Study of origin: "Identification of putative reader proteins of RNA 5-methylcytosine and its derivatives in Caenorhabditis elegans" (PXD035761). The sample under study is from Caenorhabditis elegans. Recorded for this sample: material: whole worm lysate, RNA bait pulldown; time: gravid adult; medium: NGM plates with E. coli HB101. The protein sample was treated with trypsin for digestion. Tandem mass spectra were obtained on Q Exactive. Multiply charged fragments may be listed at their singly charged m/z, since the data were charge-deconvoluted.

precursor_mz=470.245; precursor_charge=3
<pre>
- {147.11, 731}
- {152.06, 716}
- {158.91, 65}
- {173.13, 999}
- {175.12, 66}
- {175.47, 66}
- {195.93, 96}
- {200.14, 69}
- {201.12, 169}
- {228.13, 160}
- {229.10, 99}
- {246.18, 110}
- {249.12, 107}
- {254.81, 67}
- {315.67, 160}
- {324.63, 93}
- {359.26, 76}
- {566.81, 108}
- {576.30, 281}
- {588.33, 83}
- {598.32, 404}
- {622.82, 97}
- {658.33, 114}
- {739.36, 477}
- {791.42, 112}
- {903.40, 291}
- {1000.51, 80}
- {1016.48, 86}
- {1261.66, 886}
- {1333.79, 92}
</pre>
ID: FERPQYNDLVK (confidence 99%)
Modifications: none; Calculated monoisotopic mass: 1407.7147 Da; Bonds covered: 7 of 10; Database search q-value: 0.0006; From protein: Mortality factor related protein 1 (mrg-1, A7DTF0); Location: 224-234; Species: Caenorhabditis elegans; Residues the ladder does not order: R3-Q5, N7-D8
Ion assignments: y1 (147.11), y2 (246.18), a2 (249.12), y3 (359.26), y9^2 (566.81), y5 (588.33), b5 (658.33), y10 (1261.66)